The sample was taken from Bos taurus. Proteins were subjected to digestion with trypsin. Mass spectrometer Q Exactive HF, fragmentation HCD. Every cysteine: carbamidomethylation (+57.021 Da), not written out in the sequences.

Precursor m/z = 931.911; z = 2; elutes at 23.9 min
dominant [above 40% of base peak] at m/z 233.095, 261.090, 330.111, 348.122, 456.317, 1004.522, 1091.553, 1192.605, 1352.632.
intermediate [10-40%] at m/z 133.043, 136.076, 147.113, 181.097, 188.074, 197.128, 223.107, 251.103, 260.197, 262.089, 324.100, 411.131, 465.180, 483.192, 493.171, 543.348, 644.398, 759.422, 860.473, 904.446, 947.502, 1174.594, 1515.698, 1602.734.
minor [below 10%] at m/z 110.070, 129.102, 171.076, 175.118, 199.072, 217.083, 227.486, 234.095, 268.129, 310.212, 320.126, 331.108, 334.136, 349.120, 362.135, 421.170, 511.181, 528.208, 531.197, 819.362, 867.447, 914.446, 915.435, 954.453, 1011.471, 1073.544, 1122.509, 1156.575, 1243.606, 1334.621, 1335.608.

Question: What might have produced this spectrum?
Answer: MESYCTSGSTDTSPVIK (confidence 99%)

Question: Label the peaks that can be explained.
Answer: 1192.605 = y12+; 1091.553 = y11+; 456.317 = y4+; 261.090 = b2+; 1352.632 = y13+; 1004.522 = y10+; 348.122 = b3+; 330.111 = b3-H2O+; 233.095 = a2+; 644.398 = y6+; 260.197 = y2+; 947.502 = y9+; 223.107 = SY-CO internal; 543.348 = y5+; 860.473 = y8+; 1602.734 = y15+; 1515.698 = y14+; 493.171 = b4-H2O+; 759.422 = y7+; 483.192 = a4+; 147.113 = y1+; 133.043 = immonium C(cam); 411.131 = SYC internal; 251.103 = SY internal; 136.076 = immonium Y; 1174.594 = y12-H2O+; 197.128 = PV internal; 324.100 = YC internal; 1335.608 = y13-NH3+; 129.102 = y1-H2O+; 511.181 = b4+; 310.212 = PVI internal; 1073.544 = y11-H2O+; 320.126 = a3+; 331.108 = CTS-H2O internal; 199.072 = ES-H2O internal; 1334.621 = y13-H2O+; 217.083 = ES internal; 349.120 = CTS internal